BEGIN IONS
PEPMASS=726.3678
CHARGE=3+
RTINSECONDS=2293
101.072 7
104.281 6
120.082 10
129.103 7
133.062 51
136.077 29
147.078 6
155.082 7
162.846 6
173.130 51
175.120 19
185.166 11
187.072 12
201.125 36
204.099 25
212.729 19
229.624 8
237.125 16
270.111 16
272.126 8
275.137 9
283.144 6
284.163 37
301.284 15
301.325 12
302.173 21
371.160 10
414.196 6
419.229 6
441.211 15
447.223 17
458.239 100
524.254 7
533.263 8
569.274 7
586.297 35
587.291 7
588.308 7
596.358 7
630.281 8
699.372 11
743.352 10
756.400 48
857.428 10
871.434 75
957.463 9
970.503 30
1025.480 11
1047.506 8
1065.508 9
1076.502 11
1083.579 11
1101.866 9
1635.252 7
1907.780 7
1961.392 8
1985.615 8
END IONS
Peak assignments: [(101.07, "immonium Q"), (136.08, "immonium Y"), (155.08, "internal PG"), (173.13, "a(2)"), (175.12, "y(1)"), (187.07, "internal GE"), (201.13, "b(2)"), (229.62, "y(4)++"), (270.11, "internal PGD"), (272.13, "internal VDG"), (283.14, "internal QPG"), (284.16, "b(3)-H2O"), (302.17, "b(3)"), (371.16, "internal PGDT"), (441.21, "y(4)-NH3"), (447.22, "b(4)-H2O"), (458.24, "y(4)"), (569.27, "y(5)-NH3"), (586.30, "y(5)"), (756.40, "y(7)"), (871.43, "y(8)"), (970.50, "y(9)"), (1076.50, "b(11)-H2O"), (1083.58, "y(10)")]
Possible peptides:
* SLTYPGDTTSALVDGLQPGER - 0.99
Calculated mass: 2176.0648 Da | Cleavages seen: 9 of 20 | Protein: Fibronectin type III domain-containing protein 1 (FNDC1, Q4ZHG4) | Protein positions: 410-430 | Stretches of unproven order: S1-L2, Y4-A11, G15-L16, P18-E20

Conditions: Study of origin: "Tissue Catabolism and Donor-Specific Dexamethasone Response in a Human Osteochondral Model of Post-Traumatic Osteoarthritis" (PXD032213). The sample originates from Homo sapiens. Peptides were generated by digestion with trypsin. Fragmentation by HCD; spectra measured on Q Exactive HF-X.